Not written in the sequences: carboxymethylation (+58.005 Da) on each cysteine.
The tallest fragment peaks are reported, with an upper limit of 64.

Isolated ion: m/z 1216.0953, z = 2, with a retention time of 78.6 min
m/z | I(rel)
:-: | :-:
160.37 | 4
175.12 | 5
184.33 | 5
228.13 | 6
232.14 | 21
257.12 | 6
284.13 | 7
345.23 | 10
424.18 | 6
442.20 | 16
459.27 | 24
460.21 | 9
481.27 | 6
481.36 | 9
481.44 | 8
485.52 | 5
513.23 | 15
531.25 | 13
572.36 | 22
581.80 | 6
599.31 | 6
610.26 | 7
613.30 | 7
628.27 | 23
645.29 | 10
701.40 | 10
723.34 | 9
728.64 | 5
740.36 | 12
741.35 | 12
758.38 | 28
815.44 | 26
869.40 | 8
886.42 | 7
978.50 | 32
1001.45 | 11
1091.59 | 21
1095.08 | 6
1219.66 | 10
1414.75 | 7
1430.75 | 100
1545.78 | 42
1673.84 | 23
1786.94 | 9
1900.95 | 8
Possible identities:
1. SAETAANLQDPNQLYNELNLGR (confidence 99%)
Modified residues: none; Formula: C102H163N31O38; Precursor mass error: -0.6 ppm; Intensity explained: 83%; Backbone bonds with an ion: 16 of 21; Taxon: Mus musculus; Neutral mass: 2430.176 Da; Stretches of unproven order: S1-A5, P11-N12
Annotation: 175.12 y1, 232.14 y2, 345.23 y3, 459.27 y4, 572.36 y5, 701.40 y6, 815.44 y7, 978.50 y8, 1091.59 y9, 1219.66 y10, 1430.75 y12, 1545.78 y13, 1673.84 y14, 1786.94 y15, 1900.95 y16, 460.21 b5, 531.25 b6, 645.29 b7, 758.38 b8, 886.42 b9, 1001.45 b10, 442.20 b5-H2O, 513.23 b6-H2O, 628.27 b7-NH3, 740.36 b8-H2O, 741.35 b8-NH3, 869.40 b9-NH3, 257.12 int. AAN

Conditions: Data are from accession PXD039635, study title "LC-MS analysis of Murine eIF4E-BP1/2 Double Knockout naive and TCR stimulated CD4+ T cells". The sample was obtained from Mus musculus. The sample: material: CD4+ T cells. Proteins were cut into peptides with trypsin. Instrument for these spectra: Orbitrap Fusion.